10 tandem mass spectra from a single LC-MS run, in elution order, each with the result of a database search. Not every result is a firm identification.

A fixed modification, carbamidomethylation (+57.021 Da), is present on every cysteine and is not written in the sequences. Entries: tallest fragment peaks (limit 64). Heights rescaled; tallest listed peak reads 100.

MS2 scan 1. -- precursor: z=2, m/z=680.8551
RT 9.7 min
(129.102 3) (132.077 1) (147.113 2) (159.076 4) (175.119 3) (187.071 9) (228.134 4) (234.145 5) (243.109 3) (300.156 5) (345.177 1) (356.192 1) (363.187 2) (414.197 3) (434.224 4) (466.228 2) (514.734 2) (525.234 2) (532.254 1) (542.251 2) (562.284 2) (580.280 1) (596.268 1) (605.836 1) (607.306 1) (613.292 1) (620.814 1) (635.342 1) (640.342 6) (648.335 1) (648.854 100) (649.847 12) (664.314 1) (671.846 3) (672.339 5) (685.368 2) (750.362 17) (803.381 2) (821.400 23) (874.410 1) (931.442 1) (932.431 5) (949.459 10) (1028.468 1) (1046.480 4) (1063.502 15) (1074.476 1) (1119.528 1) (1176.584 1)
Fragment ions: y1 +K at 147.113; y2 +S at 234.145; y3 +E at 363.187; y4 +A at 434.224; y10 at 1176.584; y1-H2O at 129.102; y3-H2O at 345.177; y10-NH3²⁺ at 580.280; precursor-H2O²⁺ at 671.846; precursor-NH3²⁺ at 672.339
Rank 1: IAEEKAREAESK
Conf.: leaning
Close rivals: none in contention

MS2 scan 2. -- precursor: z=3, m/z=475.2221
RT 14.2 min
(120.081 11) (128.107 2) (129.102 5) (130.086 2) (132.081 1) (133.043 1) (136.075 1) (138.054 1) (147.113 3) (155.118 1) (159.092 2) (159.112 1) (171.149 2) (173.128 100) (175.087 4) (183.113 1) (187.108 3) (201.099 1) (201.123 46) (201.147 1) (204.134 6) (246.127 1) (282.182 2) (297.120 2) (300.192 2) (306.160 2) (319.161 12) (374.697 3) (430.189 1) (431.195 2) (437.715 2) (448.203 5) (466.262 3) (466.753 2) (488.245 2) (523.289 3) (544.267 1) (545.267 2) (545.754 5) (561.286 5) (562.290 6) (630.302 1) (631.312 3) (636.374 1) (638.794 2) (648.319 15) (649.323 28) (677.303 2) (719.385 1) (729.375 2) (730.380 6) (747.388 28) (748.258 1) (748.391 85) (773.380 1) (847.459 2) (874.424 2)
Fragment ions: y1 +K at 147.113; y6 at 773.380; y7 +T at 874.424; y7²⁺ at 437.715; y8²⁺ +T at 488.245; y9²⁺ +D at 545.754; y10²⁺ +W at 638.794; y1-H2O at 129.102; y1-NH3 at 130.086; a2 at 306.160; immonium F at 120.081; immonium W at 159.092
Rank 1: FWDTTEERPDK
Conf.: fairly confident
Close rivals: none in contention
Mass error: +2.0 ppm | Bond coverage: 6 of 10 | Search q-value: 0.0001 | Order not shown by the fragments: E6-D10

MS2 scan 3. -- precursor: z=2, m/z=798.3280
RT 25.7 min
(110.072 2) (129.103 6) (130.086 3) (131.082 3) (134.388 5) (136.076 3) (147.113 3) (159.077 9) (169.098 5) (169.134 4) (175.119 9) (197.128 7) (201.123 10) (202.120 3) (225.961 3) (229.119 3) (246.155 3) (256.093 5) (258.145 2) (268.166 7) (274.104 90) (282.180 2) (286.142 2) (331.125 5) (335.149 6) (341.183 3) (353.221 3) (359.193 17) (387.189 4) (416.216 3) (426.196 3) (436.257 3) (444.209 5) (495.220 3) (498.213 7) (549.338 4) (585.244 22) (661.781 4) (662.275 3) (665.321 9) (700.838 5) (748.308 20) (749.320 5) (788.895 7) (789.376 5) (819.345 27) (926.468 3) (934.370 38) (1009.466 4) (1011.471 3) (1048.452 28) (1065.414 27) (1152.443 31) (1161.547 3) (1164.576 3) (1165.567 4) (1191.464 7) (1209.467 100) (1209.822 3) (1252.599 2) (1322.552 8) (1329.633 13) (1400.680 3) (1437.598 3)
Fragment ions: y1 +R at 175.119; y2 +C at 335.149; y3 +Y at 498.213; y4 +S at 585.244; y5 +Y at 748.308; y6 +A at 819.345; y7 +D at 934.370; y8 +M at 1065.414; y9 +S at 1152.443; y10 +G at 1209.467; y11 +I at 1322.552; y11²⁺ at 661.781; b2 +TG at 159.077; b3 +D at 274.104; b4 +I at 387.189; b5 +G at 444.209; b7 +SM at 662.275; y10-H2O at 1191.464; b3-H2O at 256.093; b5-H2O at 426.196; a2 at 131.082; a4 at 359.193; a5 at 416.216; int. DI-CO at 201.123; int. DI at 229.119; int. IGS at 258.145; int. GDI at 286.142; immonium Y at 136.076
Rank 1: TGDIGSMDAYSYCR
Conf.: confident
Close rivals: none in contention
Mass error: +1.4 ppm | Bond coverage: 12 of 13 | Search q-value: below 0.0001 | Order not shown by the fragments: T1-G2

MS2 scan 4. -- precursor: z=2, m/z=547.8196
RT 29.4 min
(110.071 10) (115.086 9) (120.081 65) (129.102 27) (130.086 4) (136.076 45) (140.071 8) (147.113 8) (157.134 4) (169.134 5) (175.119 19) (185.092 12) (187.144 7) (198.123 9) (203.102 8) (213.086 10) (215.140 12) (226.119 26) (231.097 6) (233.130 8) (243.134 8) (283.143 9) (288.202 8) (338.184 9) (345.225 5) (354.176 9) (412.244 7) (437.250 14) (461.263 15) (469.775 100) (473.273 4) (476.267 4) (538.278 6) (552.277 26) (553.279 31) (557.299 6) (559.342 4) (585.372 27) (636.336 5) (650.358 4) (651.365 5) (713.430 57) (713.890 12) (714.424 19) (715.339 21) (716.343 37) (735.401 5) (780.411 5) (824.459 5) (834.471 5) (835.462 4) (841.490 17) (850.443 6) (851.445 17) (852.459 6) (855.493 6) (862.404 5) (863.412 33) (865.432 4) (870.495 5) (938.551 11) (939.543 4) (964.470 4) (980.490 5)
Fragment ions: y1 +R at 175.119; y2 +L at 288.202; y5 +PLS at 585.372; y7 +GA at 713.430; y8 +Q at 841.490; y9 +P at 938.551; y9²⁺ at 469.775; y8-NH3 at 824.459; y8-H2O²⁺ at 412.244; y9-NH3²⁺ at 461.263; a2 at 129.102; int. GAP at 226.119; int. PQGA at 354.176
Rank 1: GVPQGAPLSLR
Conf.: confident
Close rivals: none in contention
Mass error: +0.2 ppm | Bond coverage: 6 of 10 | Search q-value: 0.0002 | Order not shown by the fragments: G1-V2, G5-A6, P7-S9
Further peaks fit a co-eluting peptide: ETFYDVYR, charge 2, m/z 546.75; its peaks: b2 at 231.097; y2 at 338.184; y3 at 437.250; y4 at 552.277; y5 at 715.339; y6 at 862.404

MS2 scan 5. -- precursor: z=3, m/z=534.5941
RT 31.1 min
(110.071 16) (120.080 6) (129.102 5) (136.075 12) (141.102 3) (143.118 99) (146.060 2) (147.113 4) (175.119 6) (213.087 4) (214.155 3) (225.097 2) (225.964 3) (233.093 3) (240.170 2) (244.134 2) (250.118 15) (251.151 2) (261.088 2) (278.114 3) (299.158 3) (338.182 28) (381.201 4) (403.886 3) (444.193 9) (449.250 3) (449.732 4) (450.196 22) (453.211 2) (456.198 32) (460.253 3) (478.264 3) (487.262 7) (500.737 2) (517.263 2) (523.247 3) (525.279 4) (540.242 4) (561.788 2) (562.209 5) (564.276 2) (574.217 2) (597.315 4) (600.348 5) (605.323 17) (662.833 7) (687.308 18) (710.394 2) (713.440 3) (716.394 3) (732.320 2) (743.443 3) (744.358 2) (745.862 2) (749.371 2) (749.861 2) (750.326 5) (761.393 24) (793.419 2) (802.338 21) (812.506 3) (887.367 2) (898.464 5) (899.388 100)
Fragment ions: y1 +R at 175.119; y6 at 761.393; y6²⁺ at 381.201; y7 +H at 898.464; y7²⁺ at 449.732; y10²⁺ +PTL at 605.323; y10³⁺ at 403.886; y11²⁺ +D at 662.833; y12²⁺ +Y at 744.358; b2 +NY at 278.114; b2-NH3 at 261.088; b5-NH3 at 574.217; b6-NH3 at 687.308; a2 at 250.118; int. PTLH at 449.250; immonium H at 110.071; immonium F at 120.080; immonium Y at 136.075
Rank 1: NYDPTLHPFEVNR
Conf.: confident
Close rivals: none in contention
Mass error: -1.8 ppm | Bond coverage: 6 of 12 | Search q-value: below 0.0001 | Order not shown by the fragments: P4-L6, P8-N12

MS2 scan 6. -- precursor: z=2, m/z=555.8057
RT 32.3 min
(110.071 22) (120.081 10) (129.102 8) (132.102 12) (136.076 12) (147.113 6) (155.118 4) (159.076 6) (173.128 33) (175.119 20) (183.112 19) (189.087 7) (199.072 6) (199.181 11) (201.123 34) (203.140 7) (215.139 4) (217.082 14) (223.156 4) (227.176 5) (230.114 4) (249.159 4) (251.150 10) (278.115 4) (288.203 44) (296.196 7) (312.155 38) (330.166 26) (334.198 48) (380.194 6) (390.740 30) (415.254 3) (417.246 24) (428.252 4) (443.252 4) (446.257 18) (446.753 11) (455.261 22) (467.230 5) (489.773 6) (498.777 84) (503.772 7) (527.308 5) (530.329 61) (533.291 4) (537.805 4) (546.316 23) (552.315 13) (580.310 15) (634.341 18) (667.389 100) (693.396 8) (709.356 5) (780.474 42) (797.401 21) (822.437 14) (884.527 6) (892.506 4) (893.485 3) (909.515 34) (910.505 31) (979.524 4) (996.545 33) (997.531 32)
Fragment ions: y1 +K at 147.113; y5 at 533.291; y6 +T at 634.341; y7 +Y at 797.401; y8 +L at 910.505; y9 +S at 997.531; b2 +IS at 201.123; y1-H2O at 129.102; y9-H2O at 979.524; b2-H2O at 183.112; b3-H2O at 296.196; a2 at 173.128; immonium Y at 136.076
Rank 1: ISLYTGDITK
Conf.: confident
Close rivals: none in contention
Mass error: +0.0 ppm | Bond coverage: 6 of 9 | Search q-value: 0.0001 | Order not shown by the fragments: G6-T9
Further peaks fit a co-eluting peptide: LSELHLELR, charge 2, m/z 555.32; its peaks: y1 at 175.119; y2 at 288.203; b3 at 330.166; y3 at 417.246; b4 at 443.252; y4 at 530.329; b5 at 580.310; y5 at 667.389; b6 at 693.396; y6 at 780.474; b7 at 822.437; y7 at 909.515; y8 at 996.545

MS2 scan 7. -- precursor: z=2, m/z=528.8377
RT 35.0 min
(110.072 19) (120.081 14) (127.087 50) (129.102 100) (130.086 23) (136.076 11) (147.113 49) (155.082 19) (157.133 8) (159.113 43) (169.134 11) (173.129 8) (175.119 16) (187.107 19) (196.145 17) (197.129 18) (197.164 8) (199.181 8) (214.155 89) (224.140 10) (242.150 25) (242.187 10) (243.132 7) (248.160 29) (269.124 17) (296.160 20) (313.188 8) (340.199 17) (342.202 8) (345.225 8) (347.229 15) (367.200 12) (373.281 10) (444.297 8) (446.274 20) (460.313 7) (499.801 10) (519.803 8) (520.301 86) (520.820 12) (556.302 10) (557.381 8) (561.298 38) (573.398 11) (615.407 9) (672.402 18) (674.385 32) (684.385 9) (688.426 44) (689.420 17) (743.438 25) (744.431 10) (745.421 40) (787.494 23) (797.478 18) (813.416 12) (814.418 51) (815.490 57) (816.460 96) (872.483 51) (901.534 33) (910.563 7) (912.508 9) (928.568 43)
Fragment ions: y1 +K at 147.113; y3 +LL at 373.281; y5 +LE at 615.407; y7 +AE at 815.490; y8 +L at 928.568; b2 +KL at 242.187; b6 at 684.385; b7 +L at 797.478; b8 +L at 910.563; y1-H2O at 129.102; y1-NH3 at 130.086
Rank 1: KLAELELLK
Conf.: confident
Close rivals: none in contention
Mass error: +1.7 ppm | Bond coverage: 6 of 8 | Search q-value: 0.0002 | Order not shown by the fragments: A3-E4, L5-E6
Further peaks fit a co-eluting peptide: GPNVDLLVTK, charge 2, m/z 528.31; its peaks: b2 at 155.082; y2 at 248.160; b3 at 269.124; y3 at 347.229; y4 at 460.313; y5 at 573.398; y6 at 688.426; y7 at 787.494; y8 at 901.534

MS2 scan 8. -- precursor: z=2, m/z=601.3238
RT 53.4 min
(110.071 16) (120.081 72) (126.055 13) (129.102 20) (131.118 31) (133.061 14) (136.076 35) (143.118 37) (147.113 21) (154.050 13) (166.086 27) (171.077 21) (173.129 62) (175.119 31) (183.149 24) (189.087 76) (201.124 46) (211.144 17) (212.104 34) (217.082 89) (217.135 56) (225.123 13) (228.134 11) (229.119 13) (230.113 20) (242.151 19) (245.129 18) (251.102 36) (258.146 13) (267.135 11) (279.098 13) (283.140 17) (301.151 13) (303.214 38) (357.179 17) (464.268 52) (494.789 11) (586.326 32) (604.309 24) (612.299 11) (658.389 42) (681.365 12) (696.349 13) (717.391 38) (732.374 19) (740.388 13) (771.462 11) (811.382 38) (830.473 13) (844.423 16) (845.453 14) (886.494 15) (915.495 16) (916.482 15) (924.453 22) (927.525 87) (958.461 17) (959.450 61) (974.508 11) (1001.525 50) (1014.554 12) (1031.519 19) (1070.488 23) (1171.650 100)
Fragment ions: y1 +R at 175.119; y6 at 658.389; y8 +DI at 886.494; y9 +D at 1001.525; b2 +SL at 201.124; a2 at 173.129
Rank 1: SLDDIDLAALR
Conf.: fairly confident
Close rivals: none in contention
Mass error: -1.6 ppm | Bond coverage: 4 of 10 | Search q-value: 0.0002 | Order not shown by the fragments: S1-L2, D4-I5, D6-L10

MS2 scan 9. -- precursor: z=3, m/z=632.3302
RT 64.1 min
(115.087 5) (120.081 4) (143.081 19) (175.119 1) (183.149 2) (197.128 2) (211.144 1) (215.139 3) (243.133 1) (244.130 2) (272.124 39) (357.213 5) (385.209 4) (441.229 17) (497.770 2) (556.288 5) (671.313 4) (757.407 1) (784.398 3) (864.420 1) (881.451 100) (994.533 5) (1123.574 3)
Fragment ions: y14²⁺ at 757.407; y2-NH3 at 244.130; immonium F at 120.081
Rank 1: FSFPFLASHVVSVSENK
Conf.: tentative
Close rivals: none in contention
Further peaks fit a co-eluting peptide: AAEIPIDSFFR, charge 2, m/z 633.33; its peaks: b2 at 143.081; y1 at 175.119; b3 at 272.124; b4 at 385.209; y4 at 556.288; y5 at 671.313; y6 at 784.398; y7 at 881.451; y8 at 994.533; y9 at 1123.574

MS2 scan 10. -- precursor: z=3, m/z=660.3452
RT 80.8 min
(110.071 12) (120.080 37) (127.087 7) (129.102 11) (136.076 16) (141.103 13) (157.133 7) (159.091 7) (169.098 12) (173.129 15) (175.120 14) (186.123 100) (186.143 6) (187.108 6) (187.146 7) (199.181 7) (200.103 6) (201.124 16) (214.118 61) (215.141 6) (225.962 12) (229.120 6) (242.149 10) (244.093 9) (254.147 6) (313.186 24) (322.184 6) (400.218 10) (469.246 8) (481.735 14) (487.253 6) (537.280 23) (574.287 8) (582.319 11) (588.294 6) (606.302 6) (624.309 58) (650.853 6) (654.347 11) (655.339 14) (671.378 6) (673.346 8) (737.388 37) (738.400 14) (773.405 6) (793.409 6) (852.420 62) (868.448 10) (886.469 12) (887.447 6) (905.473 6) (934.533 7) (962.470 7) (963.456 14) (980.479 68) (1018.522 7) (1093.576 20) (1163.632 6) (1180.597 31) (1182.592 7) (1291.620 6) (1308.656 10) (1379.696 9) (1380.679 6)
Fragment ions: y1 +R at 175.120; y2 +F at 322.184; y4 +TN at 537.280; y5 +S at 624.309; y6 +L at 737.388; y7 +D at 852.420; y8 +Q at 980.479; y9 +L at 1093.576; y10 +S at 1180.597; y11 +Q at 1308.656; y12 +A at 1379.696; b2 +NV at 214.118; b3 +V at 313.186; b4 +S at 400.218; b5 +S at 487.253; b7 +LA at 671.378; b9 +QS at 886.469; y5-H2O at 606.302; y8-H2O at 962.470; y8-NH3 at 963.456; y8-H2O²⁺ at 481.735; y11-NH3 at 1291.620; b5-H2O at 469.246; b6-H2O at 582.319; b9-H2O at 868.448; a2 at 186.123; precursor-H2O³⁺ at 654.347; int. VS-H2O at 169.098; int. SL-CO at 173.129; int. VS at 187.108; int. AQ at 200.103; int. SL at 201.124; int. DL at 229.120; int. LQ at 242.149; int. QD at 244.093; immonium F at 120.080
Rank 1: NVVSSLAQSLQDLSTNFR
Conf.: confident
Close rivals: none in contention
Mass error: +0.9 ppm | Bond coverage: 15 of 17 | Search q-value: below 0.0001 | Order not shown by the fragments: N1-V2, T15-N16

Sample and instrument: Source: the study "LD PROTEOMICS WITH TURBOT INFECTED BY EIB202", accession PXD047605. Sample species: Scophthalmus maximus. Sample conditions: material: liver lipid droplets; time: 48 hours post-injection; treatment: PBS injection (control). The peptides result from digestion with trypsin. The measurements used Q Exactive HF as the mass spectrometer and HCD for fragmentation.